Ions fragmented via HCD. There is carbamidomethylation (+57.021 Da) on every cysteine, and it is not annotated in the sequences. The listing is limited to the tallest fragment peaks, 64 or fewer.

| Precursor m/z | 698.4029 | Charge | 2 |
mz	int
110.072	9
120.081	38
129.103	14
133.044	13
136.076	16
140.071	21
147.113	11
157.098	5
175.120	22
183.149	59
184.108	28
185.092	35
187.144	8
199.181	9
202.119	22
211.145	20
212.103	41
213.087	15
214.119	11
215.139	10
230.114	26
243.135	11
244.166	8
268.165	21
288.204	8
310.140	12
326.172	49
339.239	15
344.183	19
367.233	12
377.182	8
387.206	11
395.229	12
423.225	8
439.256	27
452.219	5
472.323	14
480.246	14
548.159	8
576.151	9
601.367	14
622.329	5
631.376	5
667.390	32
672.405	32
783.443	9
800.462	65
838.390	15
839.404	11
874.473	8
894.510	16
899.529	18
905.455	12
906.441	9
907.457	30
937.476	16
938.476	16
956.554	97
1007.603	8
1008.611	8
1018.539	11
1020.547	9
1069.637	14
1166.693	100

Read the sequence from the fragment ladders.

From precursor m/z 698.4029 and charge 2+, the neutral mass comes to 1394.791 Da.

From a start of water plus a proton (19.018), the y ions read from the C-terminal end:
y1 175.120: +156.102 = R
y2 288.204: +113.084 = L/I
y4 472.323: +184.119 = possibly A + L/I (order not shown)
y5 601.367: +129.044 = E
y6 672.405: +71.038 = A
y7 800.462: +128.057 = Q
y8 899.529: +99.067 = V
y9 956.554: +57.025 = G
y10 1069.637: +113.083 = L/I
y11 1166.693: +97.056 = P
From the end of the y ladder to the whole peptide (MH+): 229.11 = possibly Q + T (order not shown)

Sequence with mass gaps: [gap 229.11]PLGVQAE[gap 184.119]LR. Each L may be isoleucine.

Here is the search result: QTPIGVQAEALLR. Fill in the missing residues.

229.11 = QT (calculated 229.106)
184.119 = AL (calculated 184.121)
Its calculated mass is 1394.788 Da, and the precursor gives 1394.791.

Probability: 99%
Peak assignments:
175.12,y_1
288.20,y_2
472.32,y_4
601.37,y_5
672.41,y_6
800.46,y_7
899.53,y_8
956.55,y_9
1069.64,y_10
1166.69,y_11
230.11,b_2
783.44,y_7-NH3
212.10,b_2-H2O
213.09,b_2-NH3
310.14,b_3-NH3
423.23,b_4-NH3
480.25,b_5-NH3
907.46,b_9-NH3
202.12,a_2
129.10,int. GV-CO
157.10,int. GV
183.15,int. PI-CO
211.15,int. PI
268.17,int. PIG
367.23,int. PIGV